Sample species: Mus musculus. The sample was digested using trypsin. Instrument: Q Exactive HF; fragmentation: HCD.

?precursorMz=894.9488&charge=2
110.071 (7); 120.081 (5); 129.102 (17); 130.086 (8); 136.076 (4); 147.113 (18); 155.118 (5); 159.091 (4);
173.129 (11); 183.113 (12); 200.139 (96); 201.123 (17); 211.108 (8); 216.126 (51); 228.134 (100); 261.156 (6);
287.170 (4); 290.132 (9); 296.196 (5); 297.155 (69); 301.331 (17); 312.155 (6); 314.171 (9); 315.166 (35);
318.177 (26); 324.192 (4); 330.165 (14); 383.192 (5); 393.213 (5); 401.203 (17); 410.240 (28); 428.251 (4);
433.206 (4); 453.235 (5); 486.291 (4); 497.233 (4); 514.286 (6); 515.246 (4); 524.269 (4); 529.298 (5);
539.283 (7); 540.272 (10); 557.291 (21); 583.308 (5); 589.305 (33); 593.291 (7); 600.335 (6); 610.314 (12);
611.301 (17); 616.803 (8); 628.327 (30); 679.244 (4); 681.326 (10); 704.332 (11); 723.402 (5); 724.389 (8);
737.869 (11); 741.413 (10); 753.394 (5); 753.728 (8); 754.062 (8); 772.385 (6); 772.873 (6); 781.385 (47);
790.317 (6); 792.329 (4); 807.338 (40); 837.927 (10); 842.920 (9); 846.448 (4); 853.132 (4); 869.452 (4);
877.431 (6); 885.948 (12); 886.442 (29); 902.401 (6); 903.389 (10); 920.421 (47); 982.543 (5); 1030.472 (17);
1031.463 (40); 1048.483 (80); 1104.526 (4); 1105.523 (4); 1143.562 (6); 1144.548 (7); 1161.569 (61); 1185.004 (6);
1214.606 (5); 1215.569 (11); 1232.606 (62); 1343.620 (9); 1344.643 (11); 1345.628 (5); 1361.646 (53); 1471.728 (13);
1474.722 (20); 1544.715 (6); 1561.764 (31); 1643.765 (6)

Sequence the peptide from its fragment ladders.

In neutral form, the 2+ precursor at m/z 894.9488 has a mass of 1787.883 Da.

The y series is read from the C-terminus and starts from water plus a proton (19.018):
y1 147.113: +128.095 = K
y2 261.156: +114.043 = N
y3 318.177: +57.021 = G
y4 433.206: +115.029 = D
y5 589.305: +156.099 = R
y6 704.332: +115.027 = D
y7 807.338: +103.006 = C
y8 920.421: +113.083 = L/I
y9 1048.483: +128.062 = Q
y10 1161.569: +113.086 = L/I
y11 1232.606: +71.037 = A
y12 1361.646: +129.040 = E
y13 1474.722: +113.076 = L/I
y14 1561.764: +87.042 = S
The whole peptide (MH+) lies 227.13 above the last y ion, matching tentatively A + R, or L/I + N, or Q + V, order unknown

b series, N-terminal residue first, counted from a proton (1.007):
b2 228.134: +227.127 = tentatively A + R, or L/I + N, or Q + V, order unknown
b3 315.166: +87.032 = S
b4 428.251: +113.085 = L/I
b5 557.291: +129.040 = E
b6 628.327: +71.036 = A
b7 741.413: +113.086 = L/I
b ion 1471.728: +730.315 = residues left unassigned
Going from the last b ion to the whole peptide (MH+ minus water): 299.15 = tentatively L/I + W, order unknown

The steps fix [227.127 Da]SLEALQLCDRDGNK, where a mass stands for residues that they leave open. Leu and Ile weigh the same, so both are written L.

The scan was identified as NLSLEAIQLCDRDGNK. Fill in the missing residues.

NL weighs 227.127, for the gap of 227.127.
Its calculated mass is 1787.884 Da, and the precursor gives 1787.883.

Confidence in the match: 0.99
Peak assignments: y1 +K at 147.113 | y2 +N at 261.156 | y3 +G at 318.177 | y4 +D at 433.206 | y5 +R at 589.305 | y6 +D at 704.332 | y7 +C at 807.338 | y8 +L at 920.421 | y9 +Q at 1048.483 | y10 +I at 1161.569 | y11 +A at 1232.606 | y11 2+ at 616.803 | y12 +E at 1361.646 | y12 2+ at 681.326 | y13 +L at 1474.722 | y13 2+ at 737.869 | y14 +S at 1561.764 | y14 2+ at 781.385 | y15 2+ +L at 837.927 | b2 +NL at 228.134 | b3 +S at 315.166 | b4 +L at 428.251 | b5 +E at 557.291 | b6 +A at 628.327 | b7 +I at 741.413 | b13 at 1471.728 | y1-H2O at 129.102 | y1-NH3 at 130.086 | y7-NH3 at 790.317 | y8-NH3 at 903.389 | y9-H2O at 1030.472 | y9-NH3 at 1031.463 | y10-H2O at 1143.562 | y10-NH3 at 1144.548 | y11-NH3 at 1215.569 | y14-H2O 2+ at 772.385 | y14-NH3 2+ at 772.873 | b2-NH3 at 211.108 | b3-H2O at 297.155 | b4-H2O at 410.240 | b5-H2O at 539.283 | b6-H2O at 610.314 | b6-NH3 at 611.301 | b7-H2O at 723.402 | b7-NH3 at 724.389 | a2 at 200.139 | a3 at 287.170 | a5 at 529.298 | a6 at 600.335 | parent-H2O 2+ at 885.948 | parent-NH3 2+ at 886.442 | internal LS-CO at 173.129 | internal LS-H2O at 183.113 | internal LS at 201.123 | internal SLE-H2O at 312.155 | internal LEA at 314.171 | internal SLE at 330.165 | internal SLEA at 401.203